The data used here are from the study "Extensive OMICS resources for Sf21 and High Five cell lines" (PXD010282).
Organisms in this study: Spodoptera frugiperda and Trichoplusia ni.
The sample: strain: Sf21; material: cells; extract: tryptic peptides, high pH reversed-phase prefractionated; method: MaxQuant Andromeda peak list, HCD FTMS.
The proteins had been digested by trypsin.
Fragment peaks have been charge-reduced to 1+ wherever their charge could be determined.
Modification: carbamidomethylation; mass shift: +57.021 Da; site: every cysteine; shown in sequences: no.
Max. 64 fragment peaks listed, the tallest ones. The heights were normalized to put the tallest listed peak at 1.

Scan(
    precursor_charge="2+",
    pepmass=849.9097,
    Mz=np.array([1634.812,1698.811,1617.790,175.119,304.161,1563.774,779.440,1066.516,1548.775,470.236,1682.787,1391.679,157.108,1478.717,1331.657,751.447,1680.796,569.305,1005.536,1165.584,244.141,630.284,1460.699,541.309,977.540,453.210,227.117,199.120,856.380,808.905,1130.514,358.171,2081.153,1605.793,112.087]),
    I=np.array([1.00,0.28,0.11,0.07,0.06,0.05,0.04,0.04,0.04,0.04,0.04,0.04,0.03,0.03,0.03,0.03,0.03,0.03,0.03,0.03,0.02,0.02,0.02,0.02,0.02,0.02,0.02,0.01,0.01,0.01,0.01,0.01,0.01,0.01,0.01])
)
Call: RSPEVPIPEM[+15.9949]NEER
How sure: very high
Theoretical neutral mass: 1697.8043 Da
Taxon: Spodoptera frugiperda
Observed mass: 1697.805 Da
Ion assignments:
112.087	imm. R-NH3
157.108	y1-H2O
175.119	y1
244.141	b2
304.161	y2
453.210	b4-NH3
470.236	b4
541.309	a5
569.305	b5
630.284	y5-CH4SO
751.447	a7
779.440	b7
856.380	y7-CH4SO
977.540	a9
1005.536	b9
1066.516	y9-CH4SO
1130.514	y9
1165.584	y10-CH4SO
1331.657	b12-CH4SO
1391.679	y12-CH4SO
1460.699	b13-CH4SO
1478.717	y13-CH4SO
1698.811	prec